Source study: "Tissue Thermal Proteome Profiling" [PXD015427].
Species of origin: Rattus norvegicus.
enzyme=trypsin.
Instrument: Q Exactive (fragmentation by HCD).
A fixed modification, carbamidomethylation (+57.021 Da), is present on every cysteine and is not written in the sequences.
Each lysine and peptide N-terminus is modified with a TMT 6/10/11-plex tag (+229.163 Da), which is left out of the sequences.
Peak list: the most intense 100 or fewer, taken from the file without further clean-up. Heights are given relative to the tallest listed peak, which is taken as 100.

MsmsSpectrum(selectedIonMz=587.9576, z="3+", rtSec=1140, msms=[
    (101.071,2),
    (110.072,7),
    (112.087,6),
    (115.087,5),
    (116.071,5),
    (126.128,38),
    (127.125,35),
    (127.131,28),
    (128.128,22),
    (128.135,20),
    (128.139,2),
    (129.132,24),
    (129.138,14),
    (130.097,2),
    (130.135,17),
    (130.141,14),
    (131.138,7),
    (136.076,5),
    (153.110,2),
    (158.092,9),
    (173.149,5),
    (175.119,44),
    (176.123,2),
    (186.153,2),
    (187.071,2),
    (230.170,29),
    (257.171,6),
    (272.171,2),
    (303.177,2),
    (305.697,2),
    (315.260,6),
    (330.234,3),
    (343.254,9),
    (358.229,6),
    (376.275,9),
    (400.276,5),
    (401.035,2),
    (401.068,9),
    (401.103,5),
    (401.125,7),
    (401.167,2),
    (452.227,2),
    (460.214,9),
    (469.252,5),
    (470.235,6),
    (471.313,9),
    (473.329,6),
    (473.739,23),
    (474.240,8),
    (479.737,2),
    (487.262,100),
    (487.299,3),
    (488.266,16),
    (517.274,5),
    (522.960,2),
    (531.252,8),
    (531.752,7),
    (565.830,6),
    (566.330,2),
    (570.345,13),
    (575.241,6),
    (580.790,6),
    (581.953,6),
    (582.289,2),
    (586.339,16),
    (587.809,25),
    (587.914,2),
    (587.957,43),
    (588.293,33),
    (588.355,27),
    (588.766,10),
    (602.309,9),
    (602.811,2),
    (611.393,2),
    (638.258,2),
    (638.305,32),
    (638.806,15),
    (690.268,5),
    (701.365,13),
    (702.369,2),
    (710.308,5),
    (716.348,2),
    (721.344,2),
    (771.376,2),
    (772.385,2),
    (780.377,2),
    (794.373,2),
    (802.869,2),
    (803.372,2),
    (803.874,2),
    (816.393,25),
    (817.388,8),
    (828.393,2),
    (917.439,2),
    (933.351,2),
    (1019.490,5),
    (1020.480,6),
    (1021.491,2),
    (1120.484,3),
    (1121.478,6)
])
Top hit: IGADDDTSRDPSQR
Confidence: 0.99
Formula: C67[13C]4H117N22[15N]O29
Monoisotopic mass: 1760.8492 Da
Matched intensity: 74%
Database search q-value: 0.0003
From protein: Multimerin 2 (Mmrn2, A0A8I6GHU7)
Protein positions: 97-110
Measured neutral mass: 1760.851 Da
Order taken from the database: S8-R9, P11-S12
Fragment matches: 175.119 (y1), 303.177 (y2), 487.262 (y4), 473.739 (y8++), 531.252 (y9++), 710.308 (y13++), 343.254 (b1), 400.276 (b2), 471.313 (b3), 586.339 (b4), 701.365 (b5), 816.393 (b6), 917.439 (b7), 580.790 (b9++), 638.305 (b10++), 794.373 (b13++), 158.092 (y1-NH3), 469.252 (y4-H2O), 470.235 (y4-NH3), 828.393 (y7-NH3), 721.344 (b12-H2O++), 315.260 (a1), 581.953 (parent-H2O+++), 587.957 (parent+++), 187.071 (internal-AD), 460.214 (internal-DTSR), 101.071 (immonium Q), 112.087 (immonium R-NH3), 230.170 (tag ion), 126.128 (tag reporter), 127.125 (tag reporter), 127.131 (tag reporter), 128.128 (tag reporter), 128.135 (tag reporter), 128.139 (tag reporter), 129.132 (tag reporter), 129.138 (tag reporter), 130.135 (tag reporter), 130.141 (tag reporter), 131.138 (tag reporter), 176.123 (y1 M+1), 474.240 (y8++ M+1), 488.266 (y4 M+1), 531.752 (y9++ M+1), 582.289 (parent-H2O+++ M+1), 588.293 (parent+++ M+1), 638.806 (b10++ M+1), 702.369 (b5 M+1)